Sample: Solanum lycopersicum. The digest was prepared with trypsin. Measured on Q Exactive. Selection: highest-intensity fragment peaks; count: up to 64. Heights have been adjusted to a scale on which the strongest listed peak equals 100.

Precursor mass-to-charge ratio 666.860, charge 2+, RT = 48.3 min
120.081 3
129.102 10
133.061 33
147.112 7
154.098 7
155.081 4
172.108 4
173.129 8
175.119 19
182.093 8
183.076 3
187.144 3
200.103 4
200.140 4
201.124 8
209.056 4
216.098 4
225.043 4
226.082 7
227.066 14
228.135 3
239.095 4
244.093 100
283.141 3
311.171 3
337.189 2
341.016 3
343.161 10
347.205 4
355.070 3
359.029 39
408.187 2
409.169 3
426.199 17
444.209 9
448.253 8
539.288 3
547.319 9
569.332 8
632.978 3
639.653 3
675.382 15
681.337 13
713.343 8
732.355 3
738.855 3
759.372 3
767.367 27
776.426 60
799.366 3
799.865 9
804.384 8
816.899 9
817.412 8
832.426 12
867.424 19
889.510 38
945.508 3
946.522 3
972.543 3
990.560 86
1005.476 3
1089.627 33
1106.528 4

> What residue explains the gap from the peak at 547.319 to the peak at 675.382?
The gap comes to 128.063. The residue that fits is glutamine (Q), residue mass 128.059.

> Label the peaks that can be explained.
| m/z | ion |
|---|---|
| 173.129 | internal VT-CO |
| 175.119 | y1 |
| 200.140 | internal QV-CO |
| 201.124 | internal VT |
| 216.098 | a2 |
| 226.082 | b2-H2O |
| 227.066 | b2-NH3 |
| 228.135 | internal QV |
| 244.093 | b2 |
| 343.161 | b3 |
| 347.205 | y3 |
| 426.199 | b4-H2O |
| 444.209 | b4 |
| 448.253 | y4 |
| 539.288 | b5-H2O |
| 547.319 | y5 |
| 675.382 | y6 |
| 776.426 | y7 |
| 889.510 | y8 |
| 972.543 | y9-H2O |
| 990.560 | y9 |
| 1089.627 | y10 |

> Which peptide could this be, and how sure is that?
DQVTITQVTTAR - 0.99

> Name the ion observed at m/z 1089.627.
m/z 1089.627 is y10: the last 10 residues (VTITQVTTAR), charge 1+.

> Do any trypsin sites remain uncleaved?
It has none.

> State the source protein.
Prefoldin subunit 3 (A0A3Q7GK03), residues 103 to 114.

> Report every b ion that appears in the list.
b2, b3 and b4.